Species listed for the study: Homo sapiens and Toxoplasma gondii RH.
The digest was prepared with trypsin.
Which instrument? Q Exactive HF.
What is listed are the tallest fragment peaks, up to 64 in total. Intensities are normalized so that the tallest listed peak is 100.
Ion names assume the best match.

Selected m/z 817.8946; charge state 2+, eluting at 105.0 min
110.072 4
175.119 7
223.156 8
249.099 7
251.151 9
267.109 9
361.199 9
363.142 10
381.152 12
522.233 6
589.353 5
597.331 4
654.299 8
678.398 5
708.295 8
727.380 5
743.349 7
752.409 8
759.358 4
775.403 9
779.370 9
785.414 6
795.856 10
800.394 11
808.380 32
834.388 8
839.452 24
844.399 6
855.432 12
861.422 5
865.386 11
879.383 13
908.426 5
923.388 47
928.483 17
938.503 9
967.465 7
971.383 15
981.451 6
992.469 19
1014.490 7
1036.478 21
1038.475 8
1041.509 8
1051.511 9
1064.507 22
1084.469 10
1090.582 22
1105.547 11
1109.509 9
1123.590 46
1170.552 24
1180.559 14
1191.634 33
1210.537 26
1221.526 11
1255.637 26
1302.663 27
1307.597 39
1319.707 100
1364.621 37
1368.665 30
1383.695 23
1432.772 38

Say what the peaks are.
{"y5": 589.353, "y6": 752.409, "y7": 839.452, "y8": 938.503, "y10": 1123.590, "y12": 1368.665, "b2": 267.109, "b3": 381.152, "b2-H2O": 249.099, "b3-H2O": 363.142, "immonium H": 110.072}

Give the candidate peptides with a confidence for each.
EHNMGQVSYTDLLK 99%

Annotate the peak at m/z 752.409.
The peak at m/z 752.409 belongs to y6, i.e. the last 6 residues (YTDLLK), charge 1+.

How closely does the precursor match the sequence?
The theoretical m/z is 817.8958, which gives an error of -1.4 ppm.

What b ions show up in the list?
b2 and b3.

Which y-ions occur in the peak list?
y5, y6, y7, y8, y10 and y12.